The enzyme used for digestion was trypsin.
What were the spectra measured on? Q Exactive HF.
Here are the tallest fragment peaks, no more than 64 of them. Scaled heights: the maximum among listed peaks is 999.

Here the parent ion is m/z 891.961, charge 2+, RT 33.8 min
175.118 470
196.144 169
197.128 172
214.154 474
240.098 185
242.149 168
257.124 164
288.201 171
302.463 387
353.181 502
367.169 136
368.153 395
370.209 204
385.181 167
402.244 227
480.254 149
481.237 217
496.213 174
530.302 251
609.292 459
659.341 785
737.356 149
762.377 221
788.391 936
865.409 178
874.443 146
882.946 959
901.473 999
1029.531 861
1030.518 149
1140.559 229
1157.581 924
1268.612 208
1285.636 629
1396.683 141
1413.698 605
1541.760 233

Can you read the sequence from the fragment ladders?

The neutral mass is 1781.907 Da for the 2+ precursor at m/z 891.961.

y ladder as read from the C-terminus, with water plus a proton (19.018) as the base:
y1 175.118: +156.100 = R
y2 288.201: +113.083 = L/I
y3 402.244: +114.043 = N
y4 530.302: +128.058 = Q
y5 659.341: +129.039 = E
y6 788.391: +129.050 = E
y7 901.473: +113.082 = L/I
y8 1029.531: +128.058 = Q
y9 1157.581: +128.050 = Q
y10 1285.636: +128.055 = Q
y11 1413.698: +128.062 = Q
y12 1541.760: +128.062 = Q
Going from the last y ion to the whole peptide (MH+): 241.15 = possibly L/I + Q

b series (read from the N-terminus; start 1.007, a proton):
b2 242.149: +241.142 = possibly L/I + Q
b3 370.209: +128.060 = Q

Combined: [241.142]QQQQQLEEQNLR. These steps give only the mass of each gap. L is written for L/I.

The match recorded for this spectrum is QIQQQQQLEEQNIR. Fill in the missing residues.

- QI: calculated 241.143, observed 241.142
Total: 1781.902 Da calculated, 1781.907 Da from the precursor.

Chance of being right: 0.99
Peak identities:
175.118: y1
214.154: a2
242.149: b2
257.124: int(QQ)
288.201: y2
353.181: b3-NH3
370.209: b3
385.181: int(QQQ)
402.244: y3
480.254: b4-H2O
481.237: b4-NH3
530.302: y4
609.292: b5-NH3
659.341: y5
737.356: b6-NH3
762.377: y12-H2O²⁺
788.391: y6
865.409: b7-NH3
882.946: precursor-H2O²⁺
901.473: y7
1029.531: y8
1140.559: y9-NH3
1157.581: y9
1268.612: y10-NH3
1285.636: y10
1396.683: y11-NH3
1413.698: y11
1541.760: y12